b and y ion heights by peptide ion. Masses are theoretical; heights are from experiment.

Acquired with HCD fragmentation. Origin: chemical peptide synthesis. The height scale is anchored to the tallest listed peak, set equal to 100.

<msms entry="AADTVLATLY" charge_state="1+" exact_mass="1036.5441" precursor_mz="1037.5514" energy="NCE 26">
<mz>258.1085 295.1652 359.1561 396.2129 458.2245 467.2500 571.3086 580.3341 642.3457 679.4025 743.3934 856.4775</mz>
<intensity>4 4 15 4 69 3 100 15 66 3 49 17</intensity>
<annotation>"b3" "y2" "b4" "y3" "b5" "y4" "b6" "y5" "b7" "y6" "b8" "b9"</annotation>
</msms>

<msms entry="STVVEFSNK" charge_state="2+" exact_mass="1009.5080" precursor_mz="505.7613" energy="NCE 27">
<mz>147.1128 189.0870 261.1557 288.1554 348.1878 362.1872 387.2238 411.7214 462.2453 495.2562 516.2664 624.2988 723.3672 822.4356 923.4833</mz>
<intensity>2 39 6 19 10 2 6 9 1 25 2 63 100 64 2</intensity>
<annotation>"y1" "b2" "y2" "b3" "y3" "y6^2+" "b4" "y7^2+" "y8^2+" "y4" "b5" "y5" "y6" "y7" "y8"</annotation>
</msms>

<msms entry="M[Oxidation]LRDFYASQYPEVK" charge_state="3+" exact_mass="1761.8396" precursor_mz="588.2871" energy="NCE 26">
<mz>147.1128 236.6419 246.1812 261.1267 266.6310 318.1736 340.1653 375.2238 382.2029 421.6969 425.7189 457.2155 461.2375 472.2766 500.7315 532.2548 564.7607 635.3399 646.2924 679.3232 751.8674 763.3985 842.3865 850.4305 913.4236 921.4677 1000.4557 1084.5310 1128.5143</mz>
<intensity>13 2 26 2 1 3 9 2 5 21 14 26 5 95 12 5 5 100 32 82 2 39 96 96 64 43 11 2 18</intensity>
<annotation>"y1" "y4^2+" "y2" "b2" "b4^2+" "y5^2+" "b5^2+" "y3" "y6^2+" "b6^2+" "y7^2+" "b7^2+" "y8^2+" "y4" "b8^2+" "b4" "b9^2+" "y5" "b10^2+" "b5" "y12^2+" "y6" "b6" "y7" "b7" "y8" "b8" "y9" "b9"</annotation>
</msms>

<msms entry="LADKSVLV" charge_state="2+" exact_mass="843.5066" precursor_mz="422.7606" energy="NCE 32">
<mz>118.0863 185.1284 231.1703 300.1554 417.2708 545.3657 614.3508 660.3926 727.4349 731.4298</mz>
<intensity>94 45 45 18 1 9 100 32 20 33</intensity>
<annotation>"y1" "b2" "y2" "b3" "y4" "y5" "b6" "y6" "b7" "y7"</annotation>
</msms>

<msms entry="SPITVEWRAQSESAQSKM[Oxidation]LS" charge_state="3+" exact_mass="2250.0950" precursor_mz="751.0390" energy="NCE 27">
<mz>106.0499 185.0921 219.1339 298.1761 366.1693 399.2238 485.2613 494.2643 498.2922 581.2963 584.8091 627.3348 628.3251 692.8464 709.3549 719.8514 780.3920 812.8911 835.9103 867.4241 877.4124 879.4263 926.9465 943.4738 977.4704 1034.0125 1040.5524 1083.4987</mz>
<intensity>2 33 3 26 7 21 3 3 5 7 7 7 2 5 8 8 3 21 3 8 43 2 43 5 100 33 3 5</intensity>
<annotation>"y1" "b2" "y2" "b3" "y3" "b4" "b8^2+" "y4" "b5" "y5" "b10^2+" "b6" "b11^2+" "b12^2+" "y6" "y13^2+" "y7" "y14^2+" "b15^2+" "y8" "y15^2+" "b16^2+" "y16^2+" "b17^2+" "y17^2+" "y18^2+" "b9" "y10"</annotation>
</msms>

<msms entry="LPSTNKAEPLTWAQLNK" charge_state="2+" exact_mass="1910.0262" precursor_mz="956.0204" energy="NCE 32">
<mz>147.1128 211.1441 261.1557 298.1761 374.2398 399.2238 502.2984 513.2667 573.3355 576.8166 600.3246 641.3617 669.8563 699.8906 705.3748 712.3988 756.9121 759.4148 769.4041 807.4359 825.9461 841.4414 850.9520 860.4625 882.9676 899.4783 938.4942 973.5466 1051.5782 1070.5994 1152.6259 1199.6418 1270.6790 1338.7052 1398.7739 1409.7423 1512.8169 1537.8009 1613.8646 1650.8850 1700.8966 1797.9493</mz>
<intensity>20 29 73 11 43 8 34 17 47 8 6 31 13 4 18 23 4 32 16 9 3 73 11 25 4 49 17 5 17 100 20 34 48 12 14 15 12 10 4 5 13 2</intensity>
<annotation>"y1" "b2" "y2" "b3" "y3" "b4" "y4" "b5" "y5" "b11^2+" "y10^2+" "b6" "b12^2+" "y12^2+" "b13^2+" "b7" "y13^2+" "y6" "b14^2+" "y14^2+" "b15^2+" "b8" "y15^2+" "y7" "b16^2+" "y16^2+" "b9" "y8" "b10" "y9" "b11" "y10" "y11" "b12" "y12" "b13" "y13" "b14" "y14" "b15" "y15" "y16"</annotation>
</msms>